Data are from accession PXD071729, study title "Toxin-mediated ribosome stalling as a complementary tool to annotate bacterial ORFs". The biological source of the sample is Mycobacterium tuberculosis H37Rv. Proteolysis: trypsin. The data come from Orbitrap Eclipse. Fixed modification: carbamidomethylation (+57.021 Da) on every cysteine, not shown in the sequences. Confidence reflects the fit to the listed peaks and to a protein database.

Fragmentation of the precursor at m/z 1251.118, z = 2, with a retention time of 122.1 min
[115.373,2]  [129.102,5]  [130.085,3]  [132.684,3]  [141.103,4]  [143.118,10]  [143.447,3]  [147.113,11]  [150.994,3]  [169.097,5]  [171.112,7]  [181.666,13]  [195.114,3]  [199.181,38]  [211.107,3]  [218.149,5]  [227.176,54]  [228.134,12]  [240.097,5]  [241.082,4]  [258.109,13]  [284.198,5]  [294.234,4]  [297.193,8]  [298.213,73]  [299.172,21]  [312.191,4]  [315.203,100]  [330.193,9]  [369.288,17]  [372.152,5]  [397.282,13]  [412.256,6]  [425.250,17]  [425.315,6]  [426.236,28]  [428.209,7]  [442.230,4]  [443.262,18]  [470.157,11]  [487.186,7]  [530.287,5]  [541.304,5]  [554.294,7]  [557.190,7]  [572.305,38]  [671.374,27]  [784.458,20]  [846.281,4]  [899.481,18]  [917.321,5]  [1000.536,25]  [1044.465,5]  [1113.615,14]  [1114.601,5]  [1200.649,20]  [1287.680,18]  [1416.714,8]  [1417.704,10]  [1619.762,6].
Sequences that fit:
1. LIAVQENDSDESSLTDLVEQPAK 99%
Mods: none
Elemental formula: C105H173N27O43
Calculated monoisotopic mass: 2500.2181 Da
Bond coverage: 16 of 22
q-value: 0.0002
From protein: Bacterial proteasome activator (bpa, P9WKX3)
Location: 24-46
Fragment ions:
129.102  y1-H2O
130.085  y1-NH3
141.103  int(PA-CO)
143.118  int(AV-CO)
147.113  y1
169.097  int(PA)
171.112  int(AV)
199.181  a2
218.149  y2
227.176  b2
228.134  int(VQ)
240.097  int(QE-H2O)
258.109  int(QE)
284.198  int(IAV)
297.193  y3-H2O
298.213  b3
299.172  int(AVQ)
315.203  y3
369.288  a4
372.152  int(QEN)
397.282  b4
412.256  int(IAVQ)
425.250  y4-H2O
426.236  y4-NH3
443.262  y4
554.294  y5-H2O
572.305  y5
671.374  y6
784.458  y7
899.481  y8
1000.536  y9
1044.465  y19-NH3²⁺
1113.615  y10
1200.649  y11
1287.680  y12
1416.714  y13